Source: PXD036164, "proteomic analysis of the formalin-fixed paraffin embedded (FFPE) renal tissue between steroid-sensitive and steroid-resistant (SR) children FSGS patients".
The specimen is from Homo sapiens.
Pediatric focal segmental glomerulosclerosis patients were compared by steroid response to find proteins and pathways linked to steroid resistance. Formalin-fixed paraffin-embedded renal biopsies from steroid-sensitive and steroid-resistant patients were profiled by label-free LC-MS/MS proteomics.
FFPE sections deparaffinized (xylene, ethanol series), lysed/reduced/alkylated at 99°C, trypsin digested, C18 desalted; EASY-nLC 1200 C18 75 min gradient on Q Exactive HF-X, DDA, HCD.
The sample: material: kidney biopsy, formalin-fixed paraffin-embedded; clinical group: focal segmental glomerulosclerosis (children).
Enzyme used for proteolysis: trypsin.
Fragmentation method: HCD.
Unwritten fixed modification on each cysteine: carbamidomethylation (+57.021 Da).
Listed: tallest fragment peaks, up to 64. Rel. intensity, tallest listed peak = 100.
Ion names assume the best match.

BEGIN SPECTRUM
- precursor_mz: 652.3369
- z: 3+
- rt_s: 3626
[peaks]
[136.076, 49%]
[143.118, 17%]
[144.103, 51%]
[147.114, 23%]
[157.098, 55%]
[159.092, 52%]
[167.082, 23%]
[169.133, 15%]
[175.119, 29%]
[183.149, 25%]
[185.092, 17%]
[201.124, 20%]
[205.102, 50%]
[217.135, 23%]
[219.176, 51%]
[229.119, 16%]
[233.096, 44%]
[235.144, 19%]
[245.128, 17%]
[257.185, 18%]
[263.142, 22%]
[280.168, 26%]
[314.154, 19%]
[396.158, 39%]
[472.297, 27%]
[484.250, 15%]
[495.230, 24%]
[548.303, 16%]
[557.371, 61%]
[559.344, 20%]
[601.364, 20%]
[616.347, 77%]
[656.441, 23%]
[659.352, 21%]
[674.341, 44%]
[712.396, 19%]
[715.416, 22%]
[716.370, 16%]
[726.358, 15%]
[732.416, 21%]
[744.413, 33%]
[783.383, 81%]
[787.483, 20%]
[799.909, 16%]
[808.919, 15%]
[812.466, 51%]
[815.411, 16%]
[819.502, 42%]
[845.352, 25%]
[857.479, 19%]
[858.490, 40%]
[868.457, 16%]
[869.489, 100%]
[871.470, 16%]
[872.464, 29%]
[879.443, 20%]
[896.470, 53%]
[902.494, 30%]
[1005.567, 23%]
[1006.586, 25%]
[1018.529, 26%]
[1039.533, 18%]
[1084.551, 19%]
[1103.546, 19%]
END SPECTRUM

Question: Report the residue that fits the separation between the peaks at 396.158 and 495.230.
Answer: A difference of 99.072 is observed; it matches valine (V), residue mass 99.068.

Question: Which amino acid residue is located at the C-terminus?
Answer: Arginine, i.e. R.

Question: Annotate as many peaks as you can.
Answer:
175.119,y1+ +R
280.168,y5++
616.347,y6+ +G
715.416,y7+ +V
812.466,y8+ +P
869.489,y9+ +G
1103.546,y11+ +SM(+15.99)
674.341,y13++ +PF
233.096,b2+ +TM
396.158,b3+ +Y
495.230,b4+ +V
245.128,y2-NH3+
205.102,a2+
136.076,Imm-Y

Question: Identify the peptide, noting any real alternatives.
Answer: TMYVLPFSM(+15.99)GPVGSPLSR
Confidence in the match: 99%

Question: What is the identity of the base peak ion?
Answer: What appears at m/z 869.489 is y9+, namely the last 9 residues (GPVGSPLSR), charge 1+.

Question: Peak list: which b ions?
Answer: b2, b3 and b4.